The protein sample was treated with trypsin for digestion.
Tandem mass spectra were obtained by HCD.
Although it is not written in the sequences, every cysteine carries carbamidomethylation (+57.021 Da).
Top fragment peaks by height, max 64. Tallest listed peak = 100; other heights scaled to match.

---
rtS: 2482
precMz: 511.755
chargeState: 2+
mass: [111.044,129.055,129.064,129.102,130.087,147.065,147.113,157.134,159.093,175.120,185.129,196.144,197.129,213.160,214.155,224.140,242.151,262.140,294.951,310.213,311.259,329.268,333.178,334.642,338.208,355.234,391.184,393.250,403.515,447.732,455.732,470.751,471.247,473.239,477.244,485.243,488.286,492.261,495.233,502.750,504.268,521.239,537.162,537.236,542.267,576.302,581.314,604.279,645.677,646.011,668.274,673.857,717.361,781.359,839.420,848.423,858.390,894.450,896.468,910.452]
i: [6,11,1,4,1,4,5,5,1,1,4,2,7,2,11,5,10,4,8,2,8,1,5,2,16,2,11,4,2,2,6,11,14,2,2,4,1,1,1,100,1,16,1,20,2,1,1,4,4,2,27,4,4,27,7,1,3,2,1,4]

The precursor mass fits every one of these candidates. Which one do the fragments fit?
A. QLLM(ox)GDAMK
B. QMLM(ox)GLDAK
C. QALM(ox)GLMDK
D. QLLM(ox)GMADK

Answer: D

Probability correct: 98%
Assigned peaks:
502.750  prec-H2O^2
781.359  y7
668.274  y6
338.208  b3-NH3
521.239  y5
391.184  y7^2
214.155  a2
242.151  b2
333.178  y3
224.140  b2-H2O
147.113  y1
262.140  y2
604.279  y6-CH4SO
485.243  b4-NH3
717.361  y7-CH4SO
129.102  y1-H2O
858.390  b8-H2O
542.267  b5-NH3
355.234  b3
894.450  y8
447.732  y8^2
334.642  y6^2
130.087  y1-NH3